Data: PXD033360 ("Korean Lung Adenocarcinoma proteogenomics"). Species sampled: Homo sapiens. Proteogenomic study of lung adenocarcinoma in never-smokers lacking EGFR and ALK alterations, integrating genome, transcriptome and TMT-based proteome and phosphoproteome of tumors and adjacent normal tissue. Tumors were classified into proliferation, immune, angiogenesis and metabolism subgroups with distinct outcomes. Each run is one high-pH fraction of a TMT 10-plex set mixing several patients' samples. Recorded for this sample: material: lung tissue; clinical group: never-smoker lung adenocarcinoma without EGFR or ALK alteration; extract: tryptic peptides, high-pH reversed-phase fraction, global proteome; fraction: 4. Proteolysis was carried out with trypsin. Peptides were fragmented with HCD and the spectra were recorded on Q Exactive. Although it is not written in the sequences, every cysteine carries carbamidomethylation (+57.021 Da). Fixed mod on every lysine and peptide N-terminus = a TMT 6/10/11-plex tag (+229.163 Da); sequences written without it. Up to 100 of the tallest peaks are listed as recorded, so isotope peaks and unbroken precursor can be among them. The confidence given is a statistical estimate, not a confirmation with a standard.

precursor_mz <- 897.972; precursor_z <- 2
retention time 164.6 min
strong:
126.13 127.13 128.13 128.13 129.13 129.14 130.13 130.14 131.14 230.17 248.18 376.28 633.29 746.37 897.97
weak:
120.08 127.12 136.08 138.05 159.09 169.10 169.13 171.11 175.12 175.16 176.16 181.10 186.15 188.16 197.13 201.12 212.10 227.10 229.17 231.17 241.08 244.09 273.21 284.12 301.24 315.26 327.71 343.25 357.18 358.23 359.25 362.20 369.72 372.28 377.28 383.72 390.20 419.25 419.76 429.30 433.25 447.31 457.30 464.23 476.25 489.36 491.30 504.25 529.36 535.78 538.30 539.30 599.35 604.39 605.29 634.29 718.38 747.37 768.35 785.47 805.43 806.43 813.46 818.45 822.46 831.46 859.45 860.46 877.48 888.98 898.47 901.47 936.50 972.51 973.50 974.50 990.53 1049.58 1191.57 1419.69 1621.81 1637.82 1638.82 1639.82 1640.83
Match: CNEIINW(diox)LDK
Match confidence: 90%
PTMs: dioxidation on W7 | Explained intensity: 77% | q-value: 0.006 | Organism: Homo sapiens | Neutral mass: 1793.929 Da | Residues the ladder does not order: none
Fragment assignments: 376.28: y(1), 491.30: y(2), 604.39: y(3), 822.46: y(4), 936.50: y(5), 1049.58: y(6), 390.20: b(1), 504.25: b(2), 633.29: b(3), 746.37: b(4), 859.45: b(5), 973.50: b(6), 1191.57: b(7), 1419.69: b(9), 359.25: y(1)-NH3, 805.43: y(4)-NH3, 362.20: a(1), 476.25: a(2), 605.29: a(3), 718.38: a(4), 831.46: a(5), 888.98: precursor-H2O^2, 244.09: NE internal, 357.18: NEI internal, 159.09: immonium W, 230.17: tag ion, 126.13: reporter, 127.12: reporter, 127.13: reporter, 128.13: reporter, 128.13: reporter, 129.13: reporter, 129.14: reporter, 130.13: reporter, 130.14: reporter, 131.14: reporter, 231.17: tag ion iso1, 377.28: y(1) iso1, 634.29: b(3) iso1, 747.37: b(4) iso1, 806.43: y(4)-NH3 iso1, 860.46: b(5) iso1, 974.50: b(6) iso1